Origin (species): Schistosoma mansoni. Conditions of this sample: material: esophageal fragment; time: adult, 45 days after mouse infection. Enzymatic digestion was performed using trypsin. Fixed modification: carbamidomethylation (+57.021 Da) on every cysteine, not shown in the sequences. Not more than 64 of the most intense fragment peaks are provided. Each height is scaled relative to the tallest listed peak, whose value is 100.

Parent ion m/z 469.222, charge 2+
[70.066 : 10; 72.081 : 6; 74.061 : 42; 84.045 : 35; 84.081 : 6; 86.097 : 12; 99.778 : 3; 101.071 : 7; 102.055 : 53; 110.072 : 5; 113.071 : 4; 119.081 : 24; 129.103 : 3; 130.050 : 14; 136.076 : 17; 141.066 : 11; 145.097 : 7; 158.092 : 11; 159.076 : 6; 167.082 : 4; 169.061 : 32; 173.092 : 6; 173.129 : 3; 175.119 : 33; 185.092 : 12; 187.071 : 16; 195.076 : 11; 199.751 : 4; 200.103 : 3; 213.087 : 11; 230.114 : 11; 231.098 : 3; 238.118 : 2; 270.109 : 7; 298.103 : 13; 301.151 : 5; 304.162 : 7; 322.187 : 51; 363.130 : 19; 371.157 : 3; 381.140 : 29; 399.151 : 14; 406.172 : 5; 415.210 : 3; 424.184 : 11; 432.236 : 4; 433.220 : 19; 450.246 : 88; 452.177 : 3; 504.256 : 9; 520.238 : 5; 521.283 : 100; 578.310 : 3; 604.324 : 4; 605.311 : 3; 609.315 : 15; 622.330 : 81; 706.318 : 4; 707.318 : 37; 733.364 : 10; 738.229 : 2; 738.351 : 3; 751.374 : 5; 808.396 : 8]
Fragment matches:
521.283	y4+
450.246	y3+
622.330	y5+
102.055	a1+
322.187	y2+
74.061	immonium T
84.045	immonium E-H2O
175.119	y1+
169.061	b2-H2O+
433.220	y3-NH3+
187.071	b2+
399.151	b4-H2O+
298.103	b3-H2O+
213.087	internal ET-H2O
158.092	y1-NH3+
733.364	y6-H2O+
504.256	y4-NH3+
808.396	y7+
101.071	immonium Q
145.097	internal TA-CO
173.092	internal TA
159.076	a2+
751.374	y6+
301.151	internal TAQ
432.236	y3-H2O+
604.324	y5-H2O+
231.098	internal ET
200.103	internal AQ
Peptide call: EGETAQFR
How sure: high, 99%
Mods: none | Molecular formula: C39H60N12O15 | Matched intensity: 68% | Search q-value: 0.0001 | Measured neutral mass: 936.429 Da | Residues the ladder does not order: none